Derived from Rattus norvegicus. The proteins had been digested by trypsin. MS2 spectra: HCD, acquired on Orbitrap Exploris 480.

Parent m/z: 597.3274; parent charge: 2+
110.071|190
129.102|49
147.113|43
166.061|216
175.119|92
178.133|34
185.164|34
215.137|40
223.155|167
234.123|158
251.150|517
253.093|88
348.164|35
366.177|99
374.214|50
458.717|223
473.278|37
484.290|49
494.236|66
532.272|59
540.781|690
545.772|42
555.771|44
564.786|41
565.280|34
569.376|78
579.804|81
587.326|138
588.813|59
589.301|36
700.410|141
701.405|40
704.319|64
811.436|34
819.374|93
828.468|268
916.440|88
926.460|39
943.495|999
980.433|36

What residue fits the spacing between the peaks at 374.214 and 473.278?
The interval measures 99.064 and matches valine (V), residue mass 99.068.

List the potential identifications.
LHDQLNVQAR
Probability correct: 0.99

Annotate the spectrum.
175.119  y1 +R
374.214  y3 +QA
473.278  y4 +V
587.326  y5 +N
700.410  y6 +L
828.468  y7 +Q
943.495  y8 +D
540.781  y9++ +H
251.150  b2 +LH
366.177  b3 +D
494.236  b4 +Q
811.436  y7-NH3
926.460  y8-NH3
532.272  y9-NH3++
348.164  b3-H2O
223.155  a2
588.813  prec-NH3++
253.093  internal HD
110.071  Imm-H